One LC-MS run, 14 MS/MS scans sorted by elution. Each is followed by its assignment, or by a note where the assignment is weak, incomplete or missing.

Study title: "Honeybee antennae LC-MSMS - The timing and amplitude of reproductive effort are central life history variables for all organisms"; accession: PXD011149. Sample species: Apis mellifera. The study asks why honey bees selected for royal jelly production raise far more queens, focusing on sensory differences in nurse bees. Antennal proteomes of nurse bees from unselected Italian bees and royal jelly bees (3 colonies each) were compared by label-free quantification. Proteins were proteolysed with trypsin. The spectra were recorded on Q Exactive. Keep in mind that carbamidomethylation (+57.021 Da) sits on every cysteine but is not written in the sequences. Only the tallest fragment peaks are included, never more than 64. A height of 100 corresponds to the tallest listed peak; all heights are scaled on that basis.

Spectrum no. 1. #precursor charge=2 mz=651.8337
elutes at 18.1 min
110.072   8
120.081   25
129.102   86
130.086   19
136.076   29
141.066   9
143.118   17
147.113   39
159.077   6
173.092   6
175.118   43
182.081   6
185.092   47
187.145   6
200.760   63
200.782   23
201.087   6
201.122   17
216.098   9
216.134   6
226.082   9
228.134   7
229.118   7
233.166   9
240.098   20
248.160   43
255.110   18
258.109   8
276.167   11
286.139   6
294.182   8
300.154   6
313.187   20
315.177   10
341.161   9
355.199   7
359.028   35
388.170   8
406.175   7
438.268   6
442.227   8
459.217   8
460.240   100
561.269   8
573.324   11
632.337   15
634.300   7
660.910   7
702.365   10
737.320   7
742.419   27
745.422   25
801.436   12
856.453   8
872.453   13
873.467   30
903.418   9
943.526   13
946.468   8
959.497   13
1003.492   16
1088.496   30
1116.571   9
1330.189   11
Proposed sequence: GTNASAVEIPDTK [95%]
Monoisotopic mass: 1301.6463 Da
Cleavages seen: 8 of 12
Protein's organism: Apis mellifera
Annotation: 147.11 [y1], 248.16 [y2], 460.24 [y4], 573.32 [y5], 702.37 [y6], 801.44 [y7], 959.50 [y9], 159.08 [b2], 129.10 [y1-H2O], 130.09 [y1-NH3], 442.23 [y4-H2O], 141.07 [b2-H2O], 255.11 [b3-H2O], 300.15 [internal-AVE]

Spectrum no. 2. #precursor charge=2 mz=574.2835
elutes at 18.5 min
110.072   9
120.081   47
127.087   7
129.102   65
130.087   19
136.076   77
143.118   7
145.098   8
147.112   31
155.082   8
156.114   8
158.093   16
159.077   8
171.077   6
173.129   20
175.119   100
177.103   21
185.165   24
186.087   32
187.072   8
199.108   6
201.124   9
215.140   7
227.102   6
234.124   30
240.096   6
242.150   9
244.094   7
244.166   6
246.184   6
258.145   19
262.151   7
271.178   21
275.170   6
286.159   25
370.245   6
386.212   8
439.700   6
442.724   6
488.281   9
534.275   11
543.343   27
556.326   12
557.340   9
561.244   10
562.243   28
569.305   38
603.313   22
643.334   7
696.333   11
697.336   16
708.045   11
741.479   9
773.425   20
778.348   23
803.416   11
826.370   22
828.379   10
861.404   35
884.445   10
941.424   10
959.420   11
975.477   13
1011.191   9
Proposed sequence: ATGDSIDIAER [85%]
Monoisotopic mass: 1146.5517 Da
Cleavages seen: 5 of 10
Protein's organism: Apis mellifera
Annotation: 175.12 [y1], 488.28 [y4], 603.31 [y5], 803.42 [y7], 975.48 [y9], 158.09 [y1-NH3], 155.08 [b2-H2O], 145.10 [a2]

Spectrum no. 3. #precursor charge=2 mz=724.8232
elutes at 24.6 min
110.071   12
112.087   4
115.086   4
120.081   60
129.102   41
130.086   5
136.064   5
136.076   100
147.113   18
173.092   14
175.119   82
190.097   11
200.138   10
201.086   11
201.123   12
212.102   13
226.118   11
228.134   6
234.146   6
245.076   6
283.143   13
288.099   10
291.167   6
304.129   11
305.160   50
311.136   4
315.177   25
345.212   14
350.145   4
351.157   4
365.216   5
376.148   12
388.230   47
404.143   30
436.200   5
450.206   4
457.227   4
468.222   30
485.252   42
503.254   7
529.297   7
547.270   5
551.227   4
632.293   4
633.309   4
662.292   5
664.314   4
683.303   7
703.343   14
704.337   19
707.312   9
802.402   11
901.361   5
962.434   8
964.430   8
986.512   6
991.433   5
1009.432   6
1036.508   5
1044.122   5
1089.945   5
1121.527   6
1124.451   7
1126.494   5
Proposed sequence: no peptide assigned

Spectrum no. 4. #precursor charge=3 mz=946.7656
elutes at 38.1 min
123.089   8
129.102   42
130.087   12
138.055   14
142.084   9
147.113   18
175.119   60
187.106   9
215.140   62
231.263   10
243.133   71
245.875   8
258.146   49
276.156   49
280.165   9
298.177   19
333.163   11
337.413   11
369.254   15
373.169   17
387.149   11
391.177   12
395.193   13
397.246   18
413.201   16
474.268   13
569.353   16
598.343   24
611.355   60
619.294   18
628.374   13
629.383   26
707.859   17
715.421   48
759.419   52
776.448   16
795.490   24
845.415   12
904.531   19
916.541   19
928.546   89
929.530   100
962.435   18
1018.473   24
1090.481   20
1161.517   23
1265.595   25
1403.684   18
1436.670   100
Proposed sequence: IETSIDQQKEDDFRDGNIDVEDEK [90%]
Monoisotopic mass: 2837.2839 Da
Cleavages seen: 9 of 23
Protein's organism: Apis mellifera
Annotation: 147.11 [y1], 276.16 [y2], 391.18 [y3], 619.29 [y5], 1018.47 [y9], 1436.67 [y12], 962.44 [y16++], 1090.48 [y18++], 243.13 [b2], 129.10 [y1-H2O], 130.09 [y1-NH3], 258.15 [y2-H2O], 373.17 [y3-H2O], 413.20 [b4-H2O], 215.14 [a2]

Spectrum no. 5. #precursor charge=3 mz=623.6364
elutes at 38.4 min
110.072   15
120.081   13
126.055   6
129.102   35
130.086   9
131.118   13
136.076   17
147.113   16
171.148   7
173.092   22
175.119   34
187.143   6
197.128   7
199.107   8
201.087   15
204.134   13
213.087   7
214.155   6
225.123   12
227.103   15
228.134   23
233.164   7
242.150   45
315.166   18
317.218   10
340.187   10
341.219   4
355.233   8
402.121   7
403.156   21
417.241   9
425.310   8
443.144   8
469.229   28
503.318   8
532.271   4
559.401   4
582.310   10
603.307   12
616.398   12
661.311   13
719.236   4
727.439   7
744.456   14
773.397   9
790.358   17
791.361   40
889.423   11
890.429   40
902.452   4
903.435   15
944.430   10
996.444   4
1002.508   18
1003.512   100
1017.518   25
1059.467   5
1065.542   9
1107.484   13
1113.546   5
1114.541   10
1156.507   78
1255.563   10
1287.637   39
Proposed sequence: AESNLVVPDDDEFYKK [90%]
Monoisotopic mass: 1867.8840 Da
Cleavages seen: 6 of 15
Protein's organism: Apis mellifera
Annotation: 147.11 [y1], 944.43 [y7], 1059.47 [y8], 1156.51 [y9], 1255.56 [y10], 201.09 [b2], 129.10 [y1-H2O], 130.09 [y1-NH3], 890.43 [y15-H2O++], 173.09 [a2], 315.17 [internal-SNL], 120.08 [imm(F)], 136.08 [imm(Y)]
Likely also present: VQLIEEDLER (2+, m/z 622.33): 175.12 [y1], 228.13 [b2], 341.22 [b3], 417.24 [y3], 532.27 [y4], 661.31 [y5], 790.36 [y6], 903.44 [y7]

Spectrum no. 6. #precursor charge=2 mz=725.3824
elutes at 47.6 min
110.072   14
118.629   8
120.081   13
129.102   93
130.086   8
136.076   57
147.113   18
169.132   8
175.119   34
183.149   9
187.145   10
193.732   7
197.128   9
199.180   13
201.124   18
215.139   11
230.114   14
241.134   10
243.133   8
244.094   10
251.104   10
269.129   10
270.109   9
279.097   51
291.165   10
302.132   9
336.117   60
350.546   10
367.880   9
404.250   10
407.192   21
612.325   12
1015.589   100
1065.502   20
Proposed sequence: YDGVPSTLNVISGK [90%]
Monoisotopic mass: 1448.7511 Da
Cleavages seen: 6 of 13
Protein's organism: Apis mellifera
Annotation: 147.11 [y1], 291.17 [y3], 404.25 [y4], 1015.59 [y10], 279.10 [b2], 336.12 [b3], 129.10 [y1-H2O], 130.09 [y1-NH3], 251.10 [a2], 169.13 [internal-VP-CO], 187.15 [internal-TL-CO], 197.13 [internal-VP], 201.12 [internal-IS], 215.14 [internal-TL], 136.08 [imm(Y)]

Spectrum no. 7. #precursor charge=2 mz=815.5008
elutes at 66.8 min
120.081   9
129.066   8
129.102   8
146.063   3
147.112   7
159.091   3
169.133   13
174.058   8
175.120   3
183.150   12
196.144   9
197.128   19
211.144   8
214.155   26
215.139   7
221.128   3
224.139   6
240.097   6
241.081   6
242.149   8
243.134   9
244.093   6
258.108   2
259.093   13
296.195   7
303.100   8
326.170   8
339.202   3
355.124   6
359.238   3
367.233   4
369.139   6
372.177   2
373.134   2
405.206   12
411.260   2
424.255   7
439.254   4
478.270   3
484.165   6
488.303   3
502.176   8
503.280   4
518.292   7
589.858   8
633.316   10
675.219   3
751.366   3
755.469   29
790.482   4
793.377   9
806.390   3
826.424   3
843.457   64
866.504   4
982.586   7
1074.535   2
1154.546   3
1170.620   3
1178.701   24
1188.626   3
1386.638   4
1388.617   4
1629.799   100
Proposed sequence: QIPLPVVQPAVVIEK [99%]
Monoisotopic mass: 1628.9865 Da
Cleavages seen: 7 of 14
Protein's organism: Apis mellifera
Annotation: 147.11 [y1], 488.30 [y4], 755.47 [y7], 982.59 [y9], 1178.70 [y11], 589.86 [y11++], 242.15 [b2], 339.20 [b3], 129.10 [y1-H2O], 866.50 [y8-NH3], 224.14 [b2-H2O], 214.16 [a2], 296.20 [internal-PVV], 367.23 [internal-PAVV], 424.26 [internal-PVVQ]

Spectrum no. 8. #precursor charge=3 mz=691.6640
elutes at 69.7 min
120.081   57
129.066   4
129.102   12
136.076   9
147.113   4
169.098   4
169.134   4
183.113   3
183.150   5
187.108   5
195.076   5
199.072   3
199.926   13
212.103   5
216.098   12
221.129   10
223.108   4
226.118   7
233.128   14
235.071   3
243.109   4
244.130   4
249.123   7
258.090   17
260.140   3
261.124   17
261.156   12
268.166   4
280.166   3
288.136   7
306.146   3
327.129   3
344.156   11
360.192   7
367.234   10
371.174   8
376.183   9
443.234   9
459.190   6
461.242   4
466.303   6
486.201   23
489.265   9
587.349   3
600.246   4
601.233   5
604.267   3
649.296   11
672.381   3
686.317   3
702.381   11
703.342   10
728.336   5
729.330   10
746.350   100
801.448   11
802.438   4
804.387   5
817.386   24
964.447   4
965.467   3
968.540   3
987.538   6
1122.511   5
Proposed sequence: TNQPYVTFGTFAPCIDNK [99%]
Monoisotopic mass: 2071.9673 Da
Cleavages seen: 13 of 17
Protein's organism: Apis mellifera
Annotation: 147.11 [y1], 261.16 [y2], 376.18 [y3], 489.27 [y4], 649.30 [y5], 746.35 [y6], 817.39 [y7], 964.45 [y8], 216.10 [b2], 344.16 [b3], 604.27 [b5], 703.34 [b6], 804.39 [b7], 129.10 [y1-H2O], 244.13 [y2-NH3], 728.34 [y6-H2O], 729.33 [y6-NH3], 199.07 [b2-NH3], 327.13 [b3-NH3], 686.32 [b6-NH3], 169.10 [internal-AP], 221.13 [internal-TF-CO], 226.12 [internal-QP], 233.13 [internal-PY-CO], 243.11 [internal-NQ], 249.12 [internal-TF], 258.09 [internal-PC], 261.12 [internal-PY], 288.14 [internal-TFG-H2O], 306.15 [internal-TFG], 360.19 [internal-PYV], 371.17 [internal-PCI], 461.24 [internal-PYVT], 486.20 [internal-PCID], 600.25 [internal-PCIDN], 120.08 [imm(F)], 136.08 [imm(Y)]

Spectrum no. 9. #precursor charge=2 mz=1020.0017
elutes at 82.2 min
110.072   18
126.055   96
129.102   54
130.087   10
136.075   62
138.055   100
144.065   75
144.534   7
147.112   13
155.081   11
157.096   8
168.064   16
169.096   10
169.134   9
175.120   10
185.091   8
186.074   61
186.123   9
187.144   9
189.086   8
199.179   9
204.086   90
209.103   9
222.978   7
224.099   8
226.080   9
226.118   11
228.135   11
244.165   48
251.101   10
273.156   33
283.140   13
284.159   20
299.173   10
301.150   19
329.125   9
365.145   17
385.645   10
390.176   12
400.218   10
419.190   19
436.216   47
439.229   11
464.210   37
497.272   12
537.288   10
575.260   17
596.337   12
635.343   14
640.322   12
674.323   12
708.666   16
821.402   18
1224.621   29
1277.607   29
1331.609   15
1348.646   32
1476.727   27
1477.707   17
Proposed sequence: YSGGVVGAAGNATLFVANHAY [99%]
Monoisotopic mass: 2037.9908 Da
Cleavages seen: 10 of 20
Protein's organism: Apis mellifera
Annotation: 390.18 [y3], 575.26 [y5], 674.32 [y6], 821.40 [y7], 1277.61 [y12], 1348.65 [y13], 1476.73 [y15], 251.10 [b2], 365.15 [b4], 464.21 [b5], 436.22 [a5], 228.14 [internal-VGA], 299.17 [internal-VGAA], 301.15 [internal-SGGV], 400.22 [internal-NATL], 110.07 [imm(H)], 136.08 [imm(Y)]

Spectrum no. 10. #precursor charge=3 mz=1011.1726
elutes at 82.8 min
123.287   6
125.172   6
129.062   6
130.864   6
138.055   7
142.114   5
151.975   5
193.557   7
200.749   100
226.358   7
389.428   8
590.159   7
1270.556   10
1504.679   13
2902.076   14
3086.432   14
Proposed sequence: no confident match

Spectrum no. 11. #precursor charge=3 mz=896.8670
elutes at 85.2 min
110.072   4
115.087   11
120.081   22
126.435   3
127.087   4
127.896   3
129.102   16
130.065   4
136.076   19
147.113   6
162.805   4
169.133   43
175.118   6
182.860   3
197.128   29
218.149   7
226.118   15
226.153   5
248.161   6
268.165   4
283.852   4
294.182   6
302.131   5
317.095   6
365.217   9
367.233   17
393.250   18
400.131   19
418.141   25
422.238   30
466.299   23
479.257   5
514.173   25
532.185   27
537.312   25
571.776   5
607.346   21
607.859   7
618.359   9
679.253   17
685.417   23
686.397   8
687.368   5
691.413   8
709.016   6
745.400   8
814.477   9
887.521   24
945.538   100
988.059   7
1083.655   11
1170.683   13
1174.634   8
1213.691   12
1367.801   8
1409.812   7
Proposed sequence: not identified

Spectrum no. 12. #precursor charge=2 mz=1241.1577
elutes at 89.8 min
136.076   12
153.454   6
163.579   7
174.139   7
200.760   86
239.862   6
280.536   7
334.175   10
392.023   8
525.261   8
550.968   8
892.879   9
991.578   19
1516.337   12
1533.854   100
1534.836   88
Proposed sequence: LGYLDDATVPSGSITPTYSLAVLK [60%]
Annotation: 991.58 [y9], 1533.85 [y15], 334.18 [b3], 136.08 [imm(Y)]

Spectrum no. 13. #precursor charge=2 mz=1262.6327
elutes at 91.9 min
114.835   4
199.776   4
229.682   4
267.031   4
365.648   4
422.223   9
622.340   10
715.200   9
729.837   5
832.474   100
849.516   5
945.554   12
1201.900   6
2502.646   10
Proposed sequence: FLADGSTDTGNNSWIIPISISTSK [60%]
Annotation: 422.22 [y4], 622.34 [y6], 832.47 [y8], 945.55 [y9]

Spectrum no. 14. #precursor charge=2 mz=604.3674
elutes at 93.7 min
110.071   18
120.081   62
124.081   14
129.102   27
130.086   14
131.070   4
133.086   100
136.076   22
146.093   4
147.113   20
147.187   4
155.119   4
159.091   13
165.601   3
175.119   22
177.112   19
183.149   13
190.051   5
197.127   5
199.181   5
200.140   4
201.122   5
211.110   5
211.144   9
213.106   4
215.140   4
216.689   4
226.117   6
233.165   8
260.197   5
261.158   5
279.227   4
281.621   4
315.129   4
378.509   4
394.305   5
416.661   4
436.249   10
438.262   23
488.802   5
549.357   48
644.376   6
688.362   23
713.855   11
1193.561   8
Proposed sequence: unidentified